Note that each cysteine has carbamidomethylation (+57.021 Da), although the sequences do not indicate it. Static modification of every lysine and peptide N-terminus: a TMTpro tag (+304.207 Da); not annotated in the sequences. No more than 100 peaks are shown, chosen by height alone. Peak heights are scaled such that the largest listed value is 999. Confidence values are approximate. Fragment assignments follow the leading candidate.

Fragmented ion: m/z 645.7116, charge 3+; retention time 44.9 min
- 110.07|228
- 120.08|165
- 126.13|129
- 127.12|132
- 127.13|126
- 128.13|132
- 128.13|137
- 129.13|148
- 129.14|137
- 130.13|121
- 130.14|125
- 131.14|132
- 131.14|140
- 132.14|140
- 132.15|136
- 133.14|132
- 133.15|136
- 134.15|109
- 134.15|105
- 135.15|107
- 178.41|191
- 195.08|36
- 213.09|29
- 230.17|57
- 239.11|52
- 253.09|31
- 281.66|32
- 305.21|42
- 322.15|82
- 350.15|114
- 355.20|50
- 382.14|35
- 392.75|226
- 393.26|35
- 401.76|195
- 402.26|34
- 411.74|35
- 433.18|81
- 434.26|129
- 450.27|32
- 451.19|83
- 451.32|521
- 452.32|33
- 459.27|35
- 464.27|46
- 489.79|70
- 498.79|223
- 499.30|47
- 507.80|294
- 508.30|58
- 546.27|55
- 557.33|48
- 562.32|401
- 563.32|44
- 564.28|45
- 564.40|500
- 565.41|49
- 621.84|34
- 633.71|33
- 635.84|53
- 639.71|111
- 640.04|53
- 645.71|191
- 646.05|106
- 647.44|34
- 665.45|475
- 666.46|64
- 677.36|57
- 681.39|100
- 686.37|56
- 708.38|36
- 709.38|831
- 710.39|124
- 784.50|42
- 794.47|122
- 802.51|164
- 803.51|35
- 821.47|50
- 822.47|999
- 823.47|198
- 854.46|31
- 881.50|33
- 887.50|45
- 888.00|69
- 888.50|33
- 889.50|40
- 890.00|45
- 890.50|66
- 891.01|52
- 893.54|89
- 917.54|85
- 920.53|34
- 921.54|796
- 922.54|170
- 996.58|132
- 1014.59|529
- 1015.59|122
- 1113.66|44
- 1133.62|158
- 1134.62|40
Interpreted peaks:
451.32: y1
564.40: y2
665.45: y3
802.51: y4
401.76: y4 2+
917.54: y5
459.27: y5 2+
1014.59: y6
507.80: y6 2+
1113.66: y7
557.33: y7 2+
434.26: b1
562.32: b2
709.38: b3
822.47: b4
921.54: b5
1133.62: b7
635.84: b8 2+
686.37: b9 2+
647.44: y3-H2O
784.50: y4-H2O
392.75: y4-H2O 2+
450.27: y5-H2O 2+
996.58: y6-H2O
498.79: y6-H2O 2+
677.36: b9-H2O 2+
681.39: a3
794.47: a4
893.54: a5
639.71: precursor-H2O 3+
645.71: precursor 3+
213.09: int. PD
239.11: int. HT
253.09: int. DH
350.15: int. PDH
451.19: int. PDHT
564.28: int. PDHTI
110.07: immonium H
120.08: immonium F
305.21: tag ion
126.13: reporter
127.12: reporter
127.13: reporter
128.13: reporter
128.13: reporter
129.13: reporter
129.14: reporter
130.13: reporter
130.14: reporter
131.14: reporter
131.14: reporter
132.14: reporter
132.15: reporter
133.14: reporter
133.15: reporter
134.15: reporter
134.15: reporter
135.15: reporter
393.26: y4-H2O 2+ isotope
402.26: y4 2+ isotope
452.32: y1 isotope
499.30: y6-H2O 2+ isotope
508.30: y6 2+ isotope
563.32: b2 isotope
565.41: y2 isotope
640.04: precursor-H2O 3+ isotope
646.05: precursor 3+ isotope
666.46: y3 isotope
710.39: b3 isotope
803.51: y4 isotope
823.47: b4 isotope
922.54: b5 isotope
1015.59: y6 isotope
1134.62: b7 isotope
Proposed sequence: EQFLVPDHTIK - 99%
Modifications: only the fixed ones | Monoisotopic mass: 1934.1122 Da | Mass error: +0.4 ppm | Cleavages seen: 10 of 10 | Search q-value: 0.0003 | Protein match: Glucose-induced degradation protein 4 homolog (GID4, Q8IVV7) | Measured neutral mass: 1934.113 Da | Order taken from the database: none

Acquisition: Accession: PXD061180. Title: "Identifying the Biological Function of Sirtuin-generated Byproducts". Sample species: Homo sapiens. Recorded for this sample: strain: HCT116; material: cell lysate; extract: soluble fraction after 48-58 °C heat gradient; multiplexed treatments: water control, O-acetyl-ADP-ribose, ADP-ribose, nicotinamide, NAD, AMP (1 mM each). Proteolysis was carried out with trypsin. The instrument was Orbitrap Fusion Lumos, and the fragmentation method was HCD.